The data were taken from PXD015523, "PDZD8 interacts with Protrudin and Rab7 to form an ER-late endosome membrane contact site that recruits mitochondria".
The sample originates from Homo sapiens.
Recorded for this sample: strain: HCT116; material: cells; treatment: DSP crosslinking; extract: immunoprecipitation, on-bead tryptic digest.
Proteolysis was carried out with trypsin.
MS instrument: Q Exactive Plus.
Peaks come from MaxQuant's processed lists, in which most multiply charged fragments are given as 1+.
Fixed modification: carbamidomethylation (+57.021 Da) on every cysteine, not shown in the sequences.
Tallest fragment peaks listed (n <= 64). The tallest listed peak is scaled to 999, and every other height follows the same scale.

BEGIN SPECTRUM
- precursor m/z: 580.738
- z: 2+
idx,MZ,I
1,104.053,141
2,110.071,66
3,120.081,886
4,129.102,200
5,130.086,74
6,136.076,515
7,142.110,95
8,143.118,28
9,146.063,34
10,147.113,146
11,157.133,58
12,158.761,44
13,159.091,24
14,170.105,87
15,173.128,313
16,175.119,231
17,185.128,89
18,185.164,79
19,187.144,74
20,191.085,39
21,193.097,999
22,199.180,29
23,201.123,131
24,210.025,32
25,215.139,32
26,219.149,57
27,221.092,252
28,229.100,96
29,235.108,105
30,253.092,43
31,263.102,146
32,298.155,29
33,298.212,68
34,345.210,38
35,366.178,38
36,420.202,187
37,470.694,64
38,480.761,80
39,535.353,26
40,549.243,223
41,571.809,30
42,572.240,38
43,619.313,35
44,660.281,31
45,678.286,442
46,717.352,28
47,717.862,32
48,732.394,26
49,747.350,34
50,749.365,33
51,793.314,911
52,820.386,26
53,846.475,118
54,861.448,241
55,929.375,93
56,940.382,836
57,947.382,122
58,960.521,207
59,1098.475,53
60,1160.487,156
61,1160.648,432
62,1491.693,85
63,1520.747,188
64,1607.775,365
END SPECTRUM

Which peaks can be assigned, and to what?
175.119 (y1 +R), 420.202 (y3 +MN), 549.243 (y4 +E), 678.286 (y5 +E), 793.314 (y6 +D), 940.382 (y7 +F), 470.694 (y7^2), 221.092 (b2 +GY), 660.281 (y5-H2O), 193.097 (a2), 235.108 (int FD-CO), 263.102 (int FD), 104.053 (immonium M), 120.081 (immonium F), 136.076 (immonium Y)

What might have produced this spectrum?
GYFDEEMNR
Probability: 99%

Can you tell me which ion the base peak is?
mz=193.097; ion=a2; description=the first 2 residues (GY), charge 1+, minus CO